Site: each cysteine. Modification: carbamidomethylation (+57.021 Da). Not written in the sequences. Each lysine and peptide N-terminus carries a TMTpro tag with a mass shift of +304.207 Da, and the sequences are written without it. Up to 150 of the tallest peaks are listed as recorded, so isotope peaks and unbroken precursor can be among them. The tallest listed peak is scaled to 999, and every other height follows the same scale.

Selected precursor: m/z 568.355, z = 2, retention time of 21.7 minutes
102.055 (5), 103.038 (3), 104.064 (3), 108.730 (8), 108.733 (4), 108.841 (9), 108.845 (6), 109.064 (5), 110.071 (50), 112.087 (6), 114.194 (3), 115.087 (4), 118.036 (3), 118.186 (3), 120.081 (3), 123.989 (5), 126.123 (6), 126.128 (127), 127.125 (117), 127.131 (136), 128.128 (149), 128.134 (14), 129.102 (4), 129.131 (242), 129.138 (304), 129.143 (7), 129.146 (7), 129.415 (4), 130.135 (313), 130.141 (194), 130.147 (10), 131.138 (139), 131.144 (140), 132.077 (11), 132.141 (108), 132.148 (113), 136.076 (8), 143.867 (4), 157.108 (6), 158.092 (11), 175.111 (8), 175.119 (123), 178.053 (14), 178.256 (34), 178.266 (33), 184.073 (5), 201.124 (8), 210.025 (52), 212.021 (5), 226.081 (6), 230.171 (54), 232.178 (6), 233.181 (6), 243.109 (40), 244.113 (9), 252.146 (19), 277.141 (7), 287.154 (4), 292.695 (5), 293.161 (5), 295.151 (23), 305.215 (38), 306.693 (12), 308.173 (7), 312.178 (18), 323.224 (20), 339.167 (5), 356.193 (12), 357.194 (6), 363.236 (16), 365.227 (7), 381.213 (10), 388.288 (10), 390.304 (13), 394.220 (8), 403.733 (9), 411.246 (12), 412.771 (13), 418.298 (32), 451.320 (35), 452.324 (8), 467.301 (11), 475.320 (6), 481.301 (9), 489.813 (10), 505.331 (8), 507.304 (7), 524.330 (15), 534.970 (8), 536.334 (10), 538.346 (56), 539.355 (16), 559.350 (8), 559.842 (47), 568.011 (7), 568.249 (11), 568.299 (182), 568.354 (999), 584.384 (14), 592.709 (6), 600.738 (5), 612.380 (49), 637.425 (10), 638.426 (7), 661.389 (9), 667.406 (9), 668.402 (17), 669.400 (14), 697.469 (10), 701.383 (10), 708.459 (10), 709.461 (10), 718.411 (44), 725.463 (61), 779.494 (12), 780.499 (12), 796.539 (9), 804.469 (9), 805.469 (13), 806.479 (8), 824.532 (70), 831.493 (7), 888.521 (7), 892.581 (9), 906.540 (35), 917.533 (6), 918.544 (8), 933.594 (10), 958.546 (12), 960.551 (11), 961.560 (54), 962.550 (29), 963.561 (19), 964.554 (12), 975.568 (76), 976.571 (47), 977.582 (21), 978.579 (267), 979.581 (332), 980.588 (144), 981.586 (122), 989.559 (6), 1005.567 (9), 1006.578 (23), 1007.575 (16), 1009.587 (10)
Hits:
1. LGHLVHR | secure
Modifications: only the fixed ones | Calculated mass: 1134.6947 Da | Matched intensity: 63% | Measured neutral mass: 1134.695 Da
Annotation:
568.354 prec 2+
130.135 reporter ion
129.138 reporter ion
129.131 reporter ion
130.141 reporter ion
128.128 reporter ion
131.144 reporter ion
131.138 reporter ion
127.131 reporter ion
126.128 reporter ion
175.119 y1
127.125 reporter ion
132.148 reporter ion
132.141 reporter ion
824.532 b5
725.463 b4
110.071 imm H
612.380 b3
559.842 prec-NH3 2+
718.411 y6
305.215 cleaved tag
418.298 b1
295.151 y2-NH3
312.178 y2
363.236 b4 2+
524.330 y4
128.134 reporter ion
584.384 a3
412.771 b5 2+
390.304 a1
411.246 y3
158.092 y1-NH3
697.469 a4
130.147 reporter ion
701.383 y6-NH3
481.301 b6 2+
661.389 y5
796.539 a5
559.350 prec-H2O 2+
394.220 y3-NH3
129.143 reporter ion
507.304 y4-NH3
308.173 internal-GHL
129.146 reporter ion
475.320 b2
157.108 y1-H2O
112.087 imm R-NH3
126.123 reporter ion

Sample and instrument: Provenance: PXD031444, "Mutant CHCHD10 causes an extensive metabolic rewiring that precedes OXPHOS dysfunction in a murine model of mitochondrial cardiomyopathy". The sample originates from Mus musculus. Sample conditions: material: heart. Digested with trypsin. The spectra come from Orbitrap Fusion Lumos, and fragmentation was by HCD.